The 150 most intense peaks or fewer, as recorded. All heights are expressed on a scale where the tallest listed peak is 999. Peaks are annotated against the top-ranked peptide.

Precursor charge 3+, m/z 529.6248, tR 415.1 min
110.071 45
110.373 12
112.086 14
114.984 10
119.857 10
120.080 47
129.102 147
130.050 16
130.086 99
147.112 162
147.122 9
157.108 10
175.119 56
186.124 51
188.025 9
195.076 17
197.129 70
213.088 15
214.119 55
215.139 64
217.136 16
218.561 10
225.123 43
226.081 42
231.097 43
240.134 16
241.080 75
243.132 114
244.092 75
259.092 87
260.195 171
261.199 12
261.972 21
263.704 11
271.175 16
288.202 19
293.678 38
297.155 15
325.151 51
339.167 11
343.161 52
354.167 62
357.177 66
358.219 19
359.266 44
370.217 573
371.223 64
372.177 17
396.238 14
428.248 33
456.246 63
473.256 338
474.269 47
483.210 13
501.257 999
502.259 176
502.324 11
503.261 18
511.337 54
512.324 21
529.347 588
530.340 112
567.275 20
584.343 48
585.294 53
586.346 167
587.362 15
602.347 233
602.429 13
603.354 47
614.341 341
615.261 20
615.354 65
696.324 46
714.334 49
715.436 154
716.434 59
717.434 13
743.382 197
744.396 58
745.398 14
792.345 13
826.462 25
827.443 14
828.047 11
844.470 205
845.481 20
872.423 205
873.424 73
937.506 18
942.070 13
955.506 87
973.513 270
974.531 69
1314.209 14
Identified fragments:
501.257  b4
370.217  b3
614.341  b5
973.513  y8
602.347  y5
844.470  y7
872.423  b7
743.382  b6
502.259  b4 isotope
260.195  y2
586.346  a5
147.112  y1
715.436  y6
129.102  y1-H2O
243.132  internal IE
130.086  y1-NH3
259.092  internal EE
955.506  y8-H2O
241.080  internal EE-H2O
244.092  internal EN
873.424  b7 isotope
357.177  internal LEN
215.139  internal IE-CO
371.223  b3 isotope
456.246  internal LENV
716.434  y6 isotope
214.119  internal VN
343.161  internal ENV
325.151  internal ENV-H2O
186.124  internal VN-CO
603.354  y5 isotope
359.266  y3
231.097  internal EE-CO
225.123  internal IE-H2O
226.081  internal EN-H2O
826.462  y7-H2O
358.219  y6 2+
503.261  b4 2nd isotope
372.177  internal IEE
827.443  y7-NH3
112.086  imm. R-NH3
717.434  y6 2nd isotope
261.199  y2 isotope
Rank 1: RVNMIEELENVLK
Match confidence: 0.99
Not ruled out: none close
Mods: none; Molecular formula: C68H119N19O22S; Backbone bonds with an ion: 9 of 12; Protein match: Lysine--tRNA ligase (TRIADDRAFT_50208, B3RVL3); Neutral mass: 1585.853 Da

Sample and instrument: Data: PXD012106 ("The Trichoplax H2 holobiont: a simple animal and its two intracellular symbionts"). The sample was taken from Trichoplax sp. H2. Conditions of this sample: material: whole animals. Enzyme used for proteolysis: trypsin. Mass spectrometer: Q Exactive. Fragmentation method: HCD.